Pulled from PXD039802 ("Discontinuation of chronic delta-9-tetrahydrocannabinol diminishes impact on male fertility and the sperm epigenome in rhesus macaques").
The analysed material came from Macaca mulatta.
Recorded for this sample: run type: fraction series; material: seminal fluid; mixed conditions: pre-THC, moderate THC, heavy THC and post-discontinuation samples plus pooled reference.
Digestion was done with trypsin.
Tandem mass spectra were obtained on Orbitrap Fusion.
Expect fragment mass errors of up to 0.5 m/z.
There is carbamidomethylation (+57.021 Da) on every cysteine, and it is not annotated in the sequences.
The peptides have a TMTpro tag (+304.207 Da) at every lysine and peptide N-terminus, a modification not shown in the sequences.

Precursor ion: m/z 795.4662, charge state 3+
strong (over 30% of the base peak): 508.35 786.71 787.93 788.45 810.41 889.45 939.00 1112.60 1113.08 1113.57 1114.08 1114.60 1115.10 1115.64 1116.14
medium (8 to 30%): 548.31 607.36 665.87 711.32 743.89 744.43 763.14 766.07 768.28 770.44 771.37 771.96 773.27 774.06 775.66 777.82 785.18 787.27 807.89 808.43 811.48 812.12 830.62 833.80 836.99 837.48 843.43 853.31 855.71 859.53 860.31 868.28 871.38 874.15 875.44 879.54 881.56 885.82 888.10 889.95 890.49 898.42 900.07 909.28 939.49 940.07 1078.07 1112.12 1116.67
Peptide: NEYVPFKQYVGK [confident]
PTMs: only the fixed ones | Molecular formula: C94[13C]21H177N19[15N]6O28 | Precursor mass error: +1.9 ppm | Share of listed intensity explained: 23% | Order not fixed by the main ion series: N1-E2, P5-F6, G11-K12
Labelled peaks: {"b(4)": 810.41, "b(9)^2": 889.45, "y(8)^2": 788.45, "b(10)^2": 939.00, "y(2)": 508.35, "y(4)": 770.44, "b(4) iso1": 811.48, "y(3)": 607.36, "b(3)": 711.32, "b(8)^2": 807.89, "b(7)^2": 743.89, "b(2)": 548.31, "y(6)^2": 665.87, "y(9)^2": 837.48, "y(5)": 898.42}